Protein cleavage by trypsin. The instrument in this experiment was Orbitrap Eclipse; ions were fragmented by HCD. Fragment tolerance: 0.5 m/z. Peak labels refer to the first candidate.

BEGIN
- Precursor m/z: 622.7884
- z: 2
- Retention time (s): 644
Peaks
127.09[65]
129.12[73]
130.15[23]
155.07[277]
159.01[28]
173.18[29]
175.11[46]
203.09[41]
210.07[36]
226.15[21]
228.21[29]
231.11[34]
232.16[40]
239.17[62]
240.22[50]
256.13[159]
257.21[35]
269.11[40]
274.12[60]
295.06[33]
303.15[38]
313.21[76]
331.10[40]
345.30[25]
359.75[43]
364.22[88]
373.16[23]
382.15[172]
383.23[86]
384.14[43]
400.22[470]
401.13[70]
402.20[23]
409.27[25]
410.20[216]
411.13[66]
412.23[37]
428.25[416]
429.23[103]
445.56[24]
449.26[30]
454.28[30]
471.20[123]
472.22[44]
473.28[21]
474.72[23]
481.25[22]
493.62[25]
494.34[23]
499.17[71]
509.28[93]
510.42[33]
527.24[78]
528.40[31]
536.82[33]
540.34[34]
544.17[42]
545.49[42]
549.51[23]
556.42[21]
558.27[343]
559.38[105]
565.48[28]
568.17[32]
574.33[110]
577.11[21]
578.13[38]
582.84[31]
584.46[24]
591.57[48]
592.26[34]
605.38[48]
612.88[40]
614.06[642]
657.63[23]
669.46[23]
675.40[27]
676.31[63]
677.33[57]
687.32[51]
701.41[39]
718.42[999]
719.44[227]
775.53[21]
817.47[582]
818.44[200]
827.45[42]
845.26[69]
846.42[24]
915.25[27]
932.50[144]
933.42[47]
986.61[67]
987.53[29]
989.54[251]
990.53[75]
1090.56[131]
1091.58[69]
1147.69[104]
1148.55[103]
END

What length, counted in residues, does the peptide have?
A total of 13 residues.

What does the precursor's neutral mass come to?
1243.562 Da, i.e. (m/z − 1.00728) × 2.

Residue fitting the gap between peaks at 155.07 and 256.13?
The separation is 101.06, consistent with threonine (T) at residue mass 101.05.

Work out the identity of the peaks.
175.11 [y1 +R], 232.16 [y2 +G], 303.15 [y3 +A], 400.22 [y4 +P], 471.20 [y5 +A], 558.27 [y6 +S], 718.42 [y7 +C[+57.0215]], 817.47 [y8 +V], 932.50 [y9 +D], 989.54 [y10 +G], 1090.56 [y11 +T], 1147.69 [y12 +G], 574.33 [y12++], 155.07 [b2 +PG], 256.13 [b3 +T], 313.21 [b4 +G], 428.25 [b5 +D], 527.24 [b6 +V], 687.32 [b7 +C[+57.0215]], 845.26 [b9 +SA], 382.15 [y4-H2O], 454.28 [y5-NH3], 540.34 [y6-H2O], 701.41 [y7-NH3], 410.20 [b5-H2O], 509.28 [b6-H2O], 827.45 [b9-H2O], 127.09 [a2], 228.21 [a3], 614.06 [precursor-H2O++], 401.13 [y4 M+1], 411.13 [b5-H2O M+1], 429.23 [b5 M+1], 472.22 [y5 M+1], 510.42 [b6-H2O M+1], 528.40 [b6 M+1], 559.38 [y6 M+1], 719.44 [y7 M+1], 818.44 [y8 M+1], 846.42 [b9 M+1], 933.42 [y9 M+1], 990.53 [y10 M+1], 1091.58 [y11 M+1]

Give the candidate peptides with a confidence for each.
PGTGDVC[+57.0215]SAPAGR [firm]

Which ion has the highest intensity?
Ion y7 is the peak at m/z 718.42: the last 7 residues (CSAPAGR), charge 1+.

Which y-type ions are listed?
y1, y2, y3, y4, y5, y6, y7, y8, y9, y10, y11 and y12.